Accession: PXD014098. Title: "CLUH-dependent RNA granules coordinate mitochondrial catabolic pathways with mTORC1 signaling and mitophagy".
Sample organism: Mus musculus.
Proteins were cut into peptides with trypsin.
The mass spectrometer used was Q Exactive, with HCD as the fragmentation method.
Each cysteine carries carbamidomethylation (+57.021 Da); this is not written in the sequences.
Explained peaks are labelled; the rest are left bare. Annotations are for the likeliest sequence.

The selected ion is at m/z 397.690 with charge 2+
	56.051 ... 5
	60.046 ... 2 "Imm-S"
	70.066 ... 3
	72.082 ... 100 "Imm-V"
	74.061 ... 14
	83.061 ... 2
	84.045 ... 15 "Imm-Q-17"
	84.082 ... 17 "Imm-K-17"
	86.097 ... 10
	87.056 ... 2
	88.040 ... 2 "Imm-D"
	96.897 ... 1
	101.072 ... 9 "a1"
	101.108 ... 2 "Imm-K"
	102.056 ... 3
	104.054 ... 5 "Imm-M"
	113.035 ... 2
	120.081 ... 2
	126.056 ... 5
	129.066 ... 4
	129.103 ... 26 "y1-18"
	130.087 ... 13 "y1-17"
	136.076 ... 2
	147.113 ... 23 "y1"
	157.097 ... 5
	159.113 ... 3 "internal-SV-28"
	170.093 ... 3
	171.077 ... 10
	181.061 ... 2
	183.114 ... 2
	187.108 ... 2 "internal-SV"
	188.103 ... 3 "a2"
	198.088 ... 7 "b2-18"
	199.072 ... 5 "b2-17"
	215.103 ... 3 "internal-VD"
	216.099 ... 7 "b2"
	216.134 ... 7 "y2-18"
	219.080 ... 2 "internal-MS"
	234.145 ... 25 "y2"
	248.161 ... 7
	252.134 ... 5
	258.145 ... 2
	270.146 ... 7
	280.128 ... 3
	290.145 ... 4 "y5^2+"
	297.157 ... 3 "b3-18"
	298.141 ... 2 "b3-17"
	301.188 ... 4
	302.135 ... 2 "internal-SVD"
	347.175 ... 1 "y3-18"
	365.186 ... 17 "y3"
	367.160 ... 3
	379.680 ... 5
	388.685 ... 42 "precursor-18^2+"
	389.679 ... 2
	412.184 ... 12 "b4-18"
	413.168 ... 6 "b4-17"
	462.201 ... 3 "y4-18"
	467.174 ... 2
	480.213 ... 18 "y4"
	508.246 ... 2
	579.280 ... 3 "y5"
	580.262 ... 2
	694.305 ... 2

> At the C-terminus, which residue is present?
Lysine [K].

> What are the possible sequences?
QSVDMSK, probability 0.99

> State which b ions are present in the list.
b2.

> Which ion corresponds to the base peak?
Assignment for m/z 72.082: Imm-V, i.e. the immonium ion of valine.

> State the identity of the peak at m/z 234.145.
For m/z 234.145, the assignment is y2: the last 2 residues (SK), charge 1+.

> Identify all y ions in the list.
y1, y2, y3, y4 and y5.